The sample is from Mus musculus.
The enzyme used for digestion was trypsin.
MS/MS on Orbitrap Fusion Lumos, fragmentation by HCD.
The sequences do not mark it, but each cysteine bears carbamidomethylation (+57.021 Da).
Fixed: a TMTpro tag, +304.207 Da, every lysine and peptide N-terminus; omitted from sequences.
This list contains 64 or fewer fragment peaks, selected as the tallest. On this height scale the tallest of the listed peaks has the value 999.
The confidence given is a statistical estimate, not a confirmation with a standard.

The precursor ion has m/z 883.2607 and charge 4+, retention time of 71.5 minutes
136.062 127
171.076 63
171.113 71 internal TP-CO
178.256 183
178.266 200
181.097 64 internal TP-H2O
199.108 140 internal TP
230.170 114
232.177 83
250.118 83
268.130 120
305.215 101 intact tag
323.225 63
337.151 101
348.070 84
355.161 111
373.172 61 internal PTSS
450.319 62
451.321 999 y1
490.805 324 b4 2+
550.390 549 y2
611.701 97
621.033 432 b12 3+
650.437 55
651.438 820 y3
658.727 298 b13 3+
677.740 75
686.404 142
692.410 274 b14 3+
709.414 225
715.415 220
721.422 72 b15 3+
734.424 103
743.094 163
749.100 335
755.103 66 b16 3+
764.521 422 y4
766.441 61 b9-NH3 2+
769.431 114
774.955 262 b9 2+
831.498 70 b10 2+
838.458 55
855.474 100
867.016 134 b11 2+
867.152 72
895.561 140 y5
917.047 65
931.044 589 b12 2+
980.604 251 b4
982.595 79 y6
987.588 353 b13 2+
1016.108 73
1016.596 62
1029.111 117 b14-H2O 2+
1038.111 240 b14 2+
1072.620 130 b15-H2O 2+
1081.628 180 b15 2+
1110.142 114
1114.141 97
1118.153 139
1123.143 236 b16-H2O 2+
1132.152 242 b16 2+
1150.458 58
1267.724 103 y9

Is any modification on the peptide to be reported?
Modifications to report: none.

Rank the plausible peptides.
AGKDIRPSDIAQITSTPTSSMLTVK (prob. 99%)

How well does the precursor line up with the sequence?
Referenced to the computed m/z of 883.2575, the error is +3.7 ppm.

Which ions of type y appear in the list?
y1, y2, y3, y4, y5, y6 and y9.

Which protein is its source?
Titin (Ttn, A2ASS6), residues 22205 to 22229.